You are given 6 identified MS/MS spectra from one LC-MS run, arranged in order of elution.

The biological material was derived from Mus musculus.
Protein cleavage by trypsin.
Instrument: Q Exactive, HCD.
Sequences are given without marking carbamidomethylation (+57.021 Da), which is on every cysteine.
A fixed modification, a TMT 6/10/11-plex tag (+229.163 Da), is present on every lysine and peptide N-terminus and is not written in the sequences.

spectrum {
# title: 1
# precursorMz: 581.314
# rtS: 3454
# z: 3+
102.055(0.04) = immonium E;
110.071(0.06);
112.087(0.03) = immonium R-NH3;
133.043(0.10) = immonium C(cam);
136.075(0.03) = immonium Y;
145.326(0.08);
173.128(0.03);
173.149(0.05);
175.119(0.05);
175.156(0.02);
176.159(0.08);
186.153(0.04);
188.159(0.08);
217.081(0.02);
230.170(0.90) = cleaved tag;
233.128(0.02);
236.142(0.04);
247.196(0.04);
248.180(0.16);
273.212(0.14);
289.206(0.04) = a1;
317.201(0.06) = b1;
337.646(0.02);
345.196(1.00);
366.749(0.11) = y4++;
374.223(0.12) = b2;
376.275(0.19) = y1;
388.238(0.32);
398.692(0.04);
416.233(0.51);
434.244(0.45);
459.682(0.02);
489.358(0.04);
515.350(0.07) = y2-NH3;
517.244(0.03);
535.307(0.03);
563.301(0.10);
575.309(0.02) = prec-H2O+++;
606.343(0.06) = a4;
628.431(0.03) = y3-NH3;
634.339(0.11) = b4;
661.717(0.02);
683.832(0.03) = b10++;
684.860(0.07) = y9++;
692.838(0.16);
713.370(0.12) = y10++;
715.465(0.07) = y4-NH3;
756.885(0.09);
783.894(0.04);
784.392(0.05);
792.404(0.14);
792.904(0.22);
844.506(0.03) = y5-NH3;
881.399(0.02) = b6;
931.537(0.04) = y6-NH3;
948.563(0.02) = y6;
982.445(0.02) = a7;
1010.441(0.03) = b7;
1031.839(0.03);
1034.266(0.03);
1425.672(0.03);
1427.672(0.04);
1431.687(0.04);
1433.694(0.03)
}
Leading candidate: SGPYCSESIRK
Assignment confidence: near certain, 99%
Lower-ranked matches: -
Molecular formula: C69[13C]8H126N18[15N]2O23S | Calculated monoisotopic mass: 1740.9234 Da | Intensity explained: 35% | Bonds covered: 7 of 10

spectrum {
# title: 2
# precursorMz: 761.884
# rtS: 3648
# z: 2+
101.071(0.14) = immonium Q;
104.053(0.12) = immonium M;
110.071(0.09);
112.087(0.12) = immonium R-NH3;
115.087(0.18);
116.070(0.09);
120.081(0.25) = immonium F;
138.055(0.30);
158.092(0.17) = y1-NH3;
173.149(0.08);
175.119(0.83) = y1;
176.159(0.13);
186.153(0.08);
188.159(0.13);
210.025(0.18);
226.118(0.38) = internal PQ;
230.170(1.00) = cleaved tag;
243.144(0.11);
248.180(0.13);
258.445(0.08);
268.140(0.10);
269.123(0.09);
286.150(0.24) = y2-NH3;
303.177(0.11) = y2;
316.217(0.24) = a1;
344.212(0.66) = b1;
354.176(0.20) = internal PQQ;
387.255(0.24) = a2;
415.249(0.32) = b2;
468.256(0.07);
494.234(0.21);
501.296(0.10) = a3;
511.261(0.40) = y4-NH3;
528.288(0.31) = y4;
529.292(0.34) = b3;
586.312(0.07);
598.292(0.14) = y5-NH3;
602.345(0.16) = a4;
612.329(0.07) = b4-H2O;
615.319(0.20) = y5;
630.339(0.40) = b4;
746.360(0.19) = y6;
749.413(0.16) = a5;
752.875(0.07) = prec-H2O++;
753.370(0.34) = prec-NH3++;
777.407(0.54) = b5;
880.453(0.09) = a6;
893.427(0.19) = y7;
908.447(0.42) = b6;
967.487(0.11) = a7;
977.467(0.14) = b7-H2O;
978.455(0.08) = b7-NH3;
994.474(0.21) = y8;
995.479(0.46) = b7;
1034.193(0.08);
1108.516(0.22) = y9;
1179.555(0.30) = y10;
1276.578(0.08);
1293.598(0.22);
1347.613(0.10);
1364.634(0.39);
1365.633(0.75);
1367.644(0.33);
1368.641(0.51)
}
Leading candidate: NANTFMSPQQR
Assignment confidence: near certain, 99%
Lower-ranked matches: -
Molecular formula: C61[13C]4H104N19[15N]O20S | Calculated monoisotopic mass: 1521.7561 Da | Intensity explained: 70% | Bonds covered: 9 of 10

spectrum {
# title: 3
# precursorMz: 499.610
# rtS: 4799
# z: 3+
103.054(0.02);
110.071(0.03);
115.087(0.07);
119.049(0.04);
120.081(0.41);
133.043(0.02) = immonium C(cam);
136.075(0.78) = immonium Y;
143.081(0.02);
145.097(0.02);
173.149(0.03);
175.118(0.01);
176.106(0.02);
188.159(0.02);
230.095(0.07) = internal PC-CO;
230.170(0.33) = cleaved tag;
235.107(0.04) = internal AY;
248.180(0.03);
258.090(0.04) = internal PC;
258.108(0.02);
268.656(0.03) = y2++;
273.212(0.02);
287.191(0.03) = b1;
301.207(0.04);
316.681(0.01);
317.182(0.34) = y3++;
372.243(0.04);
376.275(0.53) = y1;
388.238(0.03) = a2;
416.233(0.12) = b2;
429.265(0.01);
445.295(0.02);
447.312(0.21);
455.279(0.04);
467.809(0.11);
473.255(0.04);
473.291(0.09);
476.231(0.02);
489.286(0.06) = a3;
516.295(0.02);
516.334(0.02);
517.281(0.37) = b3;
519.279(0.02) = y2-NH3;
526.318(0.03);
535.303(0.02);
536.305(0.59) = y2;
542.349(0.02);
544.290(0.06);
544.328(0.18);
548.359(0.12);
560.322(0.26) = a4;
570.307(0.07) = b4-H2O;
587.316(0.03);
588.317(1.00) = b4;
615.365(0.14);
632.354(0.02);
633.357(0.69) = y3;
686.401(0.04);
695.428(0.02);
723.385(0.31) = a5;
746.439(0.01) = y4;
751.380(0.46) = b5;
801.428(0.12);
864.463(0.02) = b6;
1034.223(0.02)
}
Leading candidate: GETAYLPCK
Assignment confidence: near certain, 99%
Lower-ranked matches: -
Molecular formula: C61[13C]8H111N13[15N]2O19S | Calculated monoisotopic mass: 1495.8110 Da | Intensity explained: 74% | Bonds covered: 8 of 8
Probable second peptide in the scan: AATAAADFTAK/3 at m/z 499.29, with b2 372.243, y2 447.312, b3 473.291, b4 544.328, y3 548.359, b5 615.365, b6 686.401, y4 695.428, b7 801.428

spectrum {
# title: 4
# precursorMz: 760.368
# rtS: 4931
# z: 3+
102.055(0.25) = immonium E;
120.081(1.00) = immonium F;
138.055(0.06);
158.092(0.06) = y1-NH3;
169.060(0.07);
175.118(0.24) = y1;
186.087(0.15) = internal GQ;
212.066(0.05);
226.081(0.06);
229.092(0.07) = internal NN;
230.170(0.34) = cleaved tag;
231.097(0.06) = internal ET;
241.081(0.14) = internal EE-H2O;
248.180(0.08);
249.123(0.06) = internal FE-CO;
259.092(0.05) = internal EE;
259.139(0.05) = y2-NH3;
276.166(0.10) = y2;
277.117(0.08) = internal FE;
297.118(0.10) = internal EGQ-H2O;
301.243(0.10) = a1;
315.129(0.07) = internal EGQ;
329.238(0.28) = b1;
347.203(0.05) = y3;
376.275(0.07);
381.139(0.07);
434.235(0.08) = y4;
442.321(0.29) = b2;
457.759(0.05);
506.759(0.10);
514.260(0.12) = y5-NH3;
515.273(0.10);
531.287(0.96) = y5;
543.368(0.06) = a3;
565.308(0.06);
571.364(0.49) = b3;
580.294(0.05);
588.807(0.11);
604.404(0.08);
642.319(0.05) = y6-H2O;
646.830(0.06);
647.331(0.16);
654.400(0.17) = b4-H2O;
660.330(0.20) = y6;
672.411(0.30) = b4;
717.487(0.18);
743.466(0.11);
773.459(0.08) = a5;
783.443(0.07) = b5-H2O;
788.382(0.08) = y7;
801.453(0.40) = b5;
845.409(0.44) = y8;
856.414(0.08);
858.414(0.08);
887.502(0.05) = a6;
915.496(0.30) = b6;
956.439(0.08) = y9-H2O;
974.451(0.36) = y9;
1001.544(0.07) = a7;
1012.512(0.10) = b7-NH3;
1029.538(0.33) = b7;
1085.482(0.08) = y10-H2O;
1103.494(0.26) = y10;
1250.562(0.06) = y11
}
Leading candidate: VLETENNFEEGQEPSATR
Assignment confidence: near certain, 99%
Lower-ranked matches: -
Molecular formula: C93[13C]4H152N25[15N]O37 | Calculated monoisotopic mass: 2278.0916 Da | Intensity explained: 84% | Bonds covered: 17 of 17

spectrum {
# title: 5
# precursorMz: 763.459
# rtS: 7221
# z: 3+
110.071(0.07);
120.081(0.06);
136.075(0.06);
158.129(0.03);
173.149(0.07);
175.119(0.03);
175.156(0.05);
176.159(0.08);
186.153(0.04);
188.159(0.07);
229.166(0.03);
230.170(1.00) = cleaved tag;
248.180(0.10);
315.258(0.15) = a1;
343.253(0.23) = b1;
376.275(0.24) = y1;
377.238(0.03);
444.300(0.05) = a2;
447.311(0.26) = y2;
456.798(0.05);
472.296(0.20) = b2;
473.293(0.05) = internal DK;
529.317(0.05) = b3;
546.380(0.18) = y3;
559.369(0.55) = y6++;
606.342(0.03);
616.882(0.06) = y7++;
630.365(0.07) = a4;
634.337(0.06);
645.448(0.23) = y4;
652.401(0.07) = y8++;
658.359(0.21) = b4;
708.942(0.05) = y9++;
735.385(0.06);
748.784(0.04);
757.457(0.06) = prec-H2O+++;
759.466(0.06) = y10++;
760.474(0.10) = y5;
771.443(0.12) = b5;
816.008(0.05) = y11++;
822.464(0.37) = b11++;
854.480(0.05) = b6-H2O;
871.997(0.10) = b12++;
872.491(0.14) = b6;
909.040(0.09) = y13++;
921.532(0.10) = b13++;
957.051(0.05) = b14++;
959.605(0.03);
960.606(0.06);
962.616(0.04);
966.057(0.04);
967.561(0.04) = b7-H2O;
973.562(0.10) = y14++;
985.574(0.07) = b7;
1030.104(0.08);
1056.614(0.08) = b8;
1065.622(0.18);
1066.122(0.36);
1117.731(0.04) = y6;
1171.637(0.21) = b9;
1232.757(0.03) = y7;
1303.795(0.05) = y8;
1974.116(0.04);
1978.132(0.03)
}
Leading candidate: LEGELTLADKDVVAK
Assignment confidence: near certain, 99%
Lower-ranked matches: -
Molecular formula: C94[13C]12H181N20[15N]3O31 | Calculated monoisotopic mass: 2287.3607 Da | Intensity explained: 75% | Bonds covered: 14 of 14

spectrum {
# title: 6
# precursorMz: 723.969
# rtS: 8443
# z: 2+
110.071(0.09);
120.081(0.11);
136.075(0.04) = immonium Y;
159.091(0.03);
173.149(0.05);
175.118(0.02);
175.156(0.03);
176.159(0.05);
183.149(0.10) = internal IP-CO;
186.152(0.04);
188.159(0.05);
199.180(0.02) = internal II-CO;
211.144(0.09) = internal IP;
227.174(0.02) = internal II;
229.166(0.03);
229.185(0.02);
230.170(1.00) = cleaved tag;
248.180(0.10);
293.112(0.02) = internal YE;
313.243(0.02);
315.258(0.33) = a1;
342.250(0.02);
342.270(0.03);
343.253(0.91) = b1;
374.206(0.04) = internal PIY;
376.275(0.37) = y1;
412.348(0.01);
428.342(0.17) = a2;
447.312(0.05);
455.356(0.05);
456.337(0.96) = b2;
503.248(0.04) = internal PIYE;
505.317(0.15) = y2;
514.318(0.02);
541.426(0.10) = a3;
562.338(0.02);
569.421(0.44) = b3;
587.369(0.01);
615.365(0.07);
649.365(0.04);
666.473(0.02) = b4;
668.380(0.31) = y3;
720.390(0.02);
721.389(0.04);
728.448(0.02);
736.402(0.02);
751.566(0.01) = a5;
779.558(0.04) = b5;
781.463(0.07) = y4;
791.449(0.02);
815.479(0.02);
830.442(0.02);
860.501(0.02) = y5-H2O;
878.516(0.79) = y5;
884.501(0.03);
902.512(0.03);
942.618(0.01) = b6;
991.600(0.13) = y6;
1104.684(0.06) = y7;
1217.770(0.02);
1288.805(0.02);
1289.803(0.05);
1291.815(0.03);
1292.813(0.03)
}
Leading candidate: LIIPIYEK
Assignment confidence: near certain, 99%
Lower-ranked matches: -
Molecular formula: C65[13C]8H121N11[15N]2O16 | Calculated monoisotopic mass: 1445.9263 Da | Intensity explained: 83% | Bonds covered: 7 of 7